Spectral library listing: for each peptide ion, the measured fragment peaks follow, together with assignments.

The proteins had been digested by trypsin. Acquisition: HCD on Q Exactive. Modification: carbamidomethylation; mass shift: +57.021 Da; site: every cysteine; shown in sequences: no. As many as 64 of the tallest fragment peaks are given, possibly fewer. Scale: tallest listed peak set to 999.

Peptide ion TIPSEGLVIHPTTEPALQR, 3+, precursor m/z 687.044
143.117 73
147.113 74
155.081 105
157.097 152 int(PS-CO)
167.081 90 int(PS-H2O)
175.119 195 y1
183.149 106
185.092 96 int(PS)
186.123 81
187.144 999 a2
201.122 64
215.139 230 b2
232.140 56
235.119 66 int(HP)
249.157 58
251.151 54 int(IH)
254.150 139
270.181 99 int(GLV)
296.125 88
303.178 84 y2
315.805 58
323.597 56
371.155 91 int(PSEG)
399.218 69 b4
416.261 200 y3
456.244 74
466.236 69
479.242 86
479.752 81
484.243 140 int(PSEGL)
506.776 70 y9++
531.289 128
555.312 83
566.302 115 y10-H2O++
575.305 113 y10++
583.310 154 int(PSEGLV)
584.357 282 y5
646.318 160
696.388 119
736.399 97
747.363 278
805.448 87
814.435 135 y7
833.449 104
874.470 99 y16++
874.966 148 y16++ isotope
915.483 112 y8
922.993 91 y17++
923.493 126 y17++ isotope
957.504 255
997.480 79
1012.542 983 y9
1101.549 314
1149.590 334 y10
1150.608 118
1262.686 182 y11
2117.374 79
Reliability: confident, 99%

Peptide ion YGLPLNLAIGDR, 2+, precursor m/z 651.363
97.410 130
101.072 100
102.056 76
120.081 148
129.102 175
133.086 73
136.076 391 Imm-Y
147.113 73
157.133 78
173.038 60
173.129 125
174.621 62
175.119 520 y1
183.149 689 int(LP-CO)
185.164 160
193.097 80 a2
201.124 106
211.144 308 int(LP)
213.159 115
215.138 68
221.093 460 b2
263.078 66
290.935 133
308.945 122
318.146 74
325.187 329 int(PLN)
341.219 73 int(LNL)
347.166 143 y3
359.028 124
400.094 78
438.269 150 int(LPLN)
460.250 181 y4
463.102 96
463.957 69
481.111 206
482.098 187
484.781 153 y9++
509.304 105 int(PLNLA)
531.290 453 y5
583.331 527
618.301 117
644.373 270 y6
758.414 630 y7
861.948 81
871.496 241 y8
968.551 999 y9
1138.641 90 y11
1197.789 73
Reliability: confident, 99%

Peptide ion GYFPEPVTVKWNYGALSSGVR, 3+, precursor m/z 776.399
160.232 110
169.134 300 int(PV-CO)
175.119 272 y1
187.144 125
193.098 659 a2
195.763 109
197.128 326 int(PV)
199.108 527 int(PE-CO)
201.124 139 int(VT)
202.082 106
213.157 116
221.092 392 b2
221.171 100
227.102 570 int(PE)
253.712 103
280.166 167 int(PVT-H2O)
298.177 270 int(PVT)
304.167 103
324.155 107 int(PEP)
373.069 99
379.233 142
397.246 155 int(PVTV)
479.337 105
505.273 285 y5
506.259 108
618.350 243 y6
669.351 278 y12++
723.210 150
746.420 625 y8
858.960 175 y16-NH3++
867.473 376 y16++
909.481 269 y9
981.511 133
1023.524 421 y10
1209.595 999 y11
1337.699 462 y12
1437.750 180
1538.807 235
Reliability: confident, 99%

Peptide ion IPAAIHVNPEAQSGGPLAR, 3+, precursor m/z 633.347
131.844 85
132.080 82
136.076 569
141.102 230
147.113 239
155.081 93
159.091 143
161.091 86
167.020 104
169.097 156
171.077 119
171.113 95
171.149 975
173.128 419
175.119 654 y1
183.149 300 a2
199.108 188
199.144 250
199.180 105
200.103 117
201.123 260
212.102 117 int(GGP)
215.141 92
216.098 156
221.767 86
226.119 127
227.102 169
240.132 154 int(PAA)
246.156 128 y2
268.165 112 int(GPL)
269.124 110
270.146 134
298.141 172 int(PEA)
298.685 95
351.176 151 int(HVN)
352.197 420
353.217 150 b4
384.216 88 y8-H2O++
393.225 98 int(AAIH)
408.738 105 b8++
451.248 231
465.245 187
490.275 208 int(PAAIH)
500.766 108
513.313 140 y5
541.780 116 y11++
570.335 498 y6
576.096 101
589.342 244 int(PAAIHV)
657.368 999 y7
695.160 177
703.391 332
766.189 200
768.405 136 y8-NH3
785.425 395 y8
796.373 130
856.463 513 y9
879.276 152
934.440 106
967.492 122 y10-H2O
985.512 114 y10
1066.557 135
1082.560 355 y11
1196.593 184 y12
Reliability: confident, 99%